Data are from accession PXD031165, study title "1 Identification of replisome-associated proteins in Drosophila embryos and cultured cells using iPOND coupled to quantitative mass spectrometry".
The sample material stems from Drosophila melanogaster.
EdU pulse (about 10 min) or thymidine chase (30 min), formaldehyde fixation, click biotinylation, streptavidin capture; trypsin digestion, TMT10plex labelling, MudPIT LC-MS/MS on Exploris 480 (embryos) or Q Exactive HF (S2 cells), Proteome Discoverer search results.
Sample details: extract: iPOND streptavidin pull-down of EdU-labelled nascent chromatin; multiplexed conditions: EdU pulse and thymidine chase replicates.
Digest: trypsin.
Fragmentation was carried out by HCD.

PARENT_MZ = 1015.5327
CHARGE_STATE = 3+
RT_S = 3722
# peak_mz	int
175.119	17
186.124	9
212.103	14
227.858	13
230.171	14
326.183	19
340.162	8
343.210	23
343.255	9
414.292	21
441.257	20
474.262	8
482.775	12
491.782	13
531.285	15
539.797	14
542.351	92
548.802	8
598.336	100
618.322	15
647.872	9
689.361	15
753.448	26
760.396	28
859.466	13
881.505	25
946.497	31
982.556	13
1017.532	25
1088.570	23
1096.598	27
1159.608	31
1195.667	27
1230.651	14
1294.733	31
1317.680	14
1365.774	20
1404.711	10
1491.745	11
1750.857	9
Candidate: (+229.16)-LAQPNQTNVVASTSSSAAAASVAASSTPAR
P(correct): 99%
Modifications: a TMT 6/10/11-plex tag on the N-terminus; Bond coverage: 25 of 29; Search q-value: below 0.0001; Order not shown by the fragments: P4-N5, S12-T13, S26-T27, P28-A29
Fragment matches: 175.119 [y1+], 212.103 [int(PN)], 230.171 [intact tag], 326.183 [y3-NH3+], 340.162 [int(QPN)], 343.210 [y3+], 343.255 [b1+], 414.292 [b2+], 531.285 [y5+], 542.351 [b3+], 618.322 [y6+], 689.361 [y7+], 753.448 [b5+], 760.396 [y8+], 859.466 [y9+], 881.505 [b6+], 946.497 [y10+], 982.556 [b7+], 1017.532 [y11+], 1088.570 [y12+], 1096.598 [b8+], 1159.608 [y13+], 1195.667 [b9+], 1230.651 [y14+], 1294.733 [b10+], 1317.680 [y15+], 1365.774 [b11+], 1404.711 [y16+], 1491.745 [y17+], 1750.857 [y20+]